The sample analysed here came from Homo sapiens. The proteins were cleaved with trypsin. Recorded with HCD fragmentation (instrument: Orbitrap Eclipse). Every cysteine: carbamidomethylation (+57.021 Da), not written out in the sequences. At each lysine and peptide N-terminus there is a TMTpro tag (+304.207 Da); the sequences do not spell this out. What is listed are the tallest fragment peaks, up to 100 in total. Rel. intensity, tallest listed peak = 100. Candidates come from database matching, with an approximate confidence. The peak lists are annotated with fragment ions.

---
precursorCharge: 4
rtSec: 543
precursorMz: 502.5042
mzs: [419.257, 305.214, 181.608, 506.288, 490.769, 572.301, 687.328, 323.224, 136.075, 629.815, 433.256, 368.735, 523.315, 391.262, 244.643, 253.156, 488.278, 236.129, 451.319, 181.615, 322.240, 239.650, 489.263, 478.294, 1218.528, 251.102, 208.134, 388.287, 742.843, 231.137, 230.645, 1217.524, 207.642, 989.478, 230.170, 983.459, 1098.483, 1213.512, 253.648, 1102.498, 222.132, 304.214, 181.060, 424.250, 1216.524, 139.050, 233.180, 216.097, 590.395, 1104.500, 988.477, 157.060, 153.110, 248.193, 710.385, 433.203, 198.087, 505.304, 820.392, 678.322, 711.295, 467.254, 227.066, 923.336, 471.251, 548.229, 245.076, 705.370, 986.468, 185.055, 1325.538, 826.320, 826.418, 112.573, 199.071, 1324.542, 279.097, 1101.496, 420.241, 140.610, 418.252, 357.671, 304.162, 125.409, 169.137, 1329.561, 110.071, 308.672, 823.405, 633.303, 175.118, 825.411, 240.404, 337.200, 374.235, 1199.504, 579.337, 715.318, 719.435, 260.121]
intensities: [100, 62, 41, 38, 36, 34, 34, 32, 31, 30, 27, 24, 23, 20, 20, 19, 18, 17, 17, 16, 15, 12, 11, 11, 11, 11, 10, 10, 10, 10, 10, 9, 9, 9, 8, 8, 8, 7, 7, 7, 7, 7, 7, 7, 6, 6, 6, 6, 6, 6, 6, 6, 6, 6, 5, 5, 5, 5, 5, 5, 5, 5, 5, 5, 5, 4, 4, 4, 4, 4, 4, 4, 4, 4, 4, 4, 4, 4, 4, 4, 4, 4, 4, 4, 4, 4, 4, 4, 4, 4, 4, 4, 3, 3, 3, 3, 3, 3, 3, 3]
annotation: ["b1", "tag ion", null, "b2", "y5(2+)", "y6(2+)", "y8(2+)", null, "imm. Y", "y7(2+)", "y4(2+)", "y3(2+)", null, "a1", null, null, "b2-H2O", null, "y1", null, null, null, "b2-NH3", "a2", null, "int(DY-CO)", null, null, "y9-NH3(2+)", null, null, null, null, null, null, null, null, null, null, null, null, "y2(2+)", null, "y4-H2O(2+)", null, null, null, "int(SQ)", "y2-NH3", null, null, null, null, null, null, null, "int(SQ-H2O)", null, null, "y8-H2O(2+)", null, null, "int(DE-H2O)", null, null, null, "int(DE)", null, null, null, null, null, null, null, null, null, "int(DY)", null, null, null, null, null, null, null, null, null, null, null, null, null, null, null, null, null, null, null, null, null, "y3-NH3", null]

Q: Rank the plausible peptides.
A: NSQDDYDEERK
ID confidence: 99%
Other contenders: none close

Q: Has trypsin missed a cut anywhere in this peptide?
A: Cleavage did not occur after R10; the total is 1.

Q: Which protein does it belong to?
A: Signal recognition particle subunit SRP72 (SRP72, O76094), residues 138 to 148.

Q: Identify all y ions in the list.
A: y1, y2, y3, y4, y5, y6, y7 and y8.

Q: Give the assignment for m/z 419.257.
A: At m/z 419.257 the ion is b1, which denotes the first residue (N), charge 1+.